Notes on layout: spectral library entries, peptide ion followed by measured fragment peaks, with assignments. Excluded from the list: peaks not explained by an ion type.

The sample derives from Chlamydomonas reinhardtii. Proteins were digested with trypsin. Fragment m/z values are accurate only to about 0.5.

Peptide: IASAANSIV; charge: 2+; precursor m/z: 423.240
185.2, 0.02 (b2)
231.1, 0.02 (y2)
315.2, 0.04 (a4)
318.2, 0.17 (y3)
414.4, 0.88 (precursor-H2O²⁺)
432.2, 0.04 (y4)
503.4, 0.04 (y5)
511.2, 0.04 (b6-NH3)
528.2, 0.24 (b6)
529.2, 0.07 (b6 isotope)
597.2, 0.04 (b7-H2O)
615.3, 0.13 (b7)
616.2, 0.06 (b7 isotope)
661.4, 0.05 (y7)
710.3, 0.13 (b8-H2O)
711.3, 0.26 (b8-NH3)
712.3, 0.08 (b8-NH3 isotope)
728.3, 1.00 (b8)
729.3, 0.38 (b8 isotope)
Confidence: 0.99

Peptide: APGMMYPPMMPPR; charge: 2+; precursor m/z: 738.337
369.2, 0.11 (y3)
488.2, 0.09 (b5)
623.3, 0.09 (a6)
651.3, 0.51 (b6)
652.3, 0.09 (b6 isotope)
729.6, 0.21 (precursor-H2O²⁺)
825.4, 1.00 (y7)
826.5, 0.33 (y7 isotope)
976.4, 0.09 (b9)
988.5, 0.32 (y8)
989.5, 0.11 (y8 isotope)
1107.5, 0.16 (b10)
1108.5, 0.07 (b10 isotope)
1119.6, 0.16 (y9)
1120.6, 0.08 (y9 isotope)
Confidence: 0.99

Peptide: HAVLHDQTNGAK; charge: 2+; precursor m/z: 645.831
209.0, 0.37 (b2)
290.1, 0.27 (b3-H2O)
308.1, 0.14 (b3)
421.2, 0.14 (b4)
537.5, 0.23 (b10²⁺)
541.9, 0.22 (y10²⁺)
558.4, 0.17 (b5)
573.0, 0.15 (b11²⁺)
577.4, 0.41 (y11²⁺)
618.4, 0.27 (y6)
637.1, 1.00 (precursor-H2O²⁺)
673.4, 0.21 (b6)
733.4, 0.23 (y7)
870.5, 0.37 (y8)
871.4, 0.18 (y8 isotope)
983.5, 0.66 (y9)
984.5, 0.19 (y9 isotope)
1082.5, 0.52 (y10)
Confidence: 0.99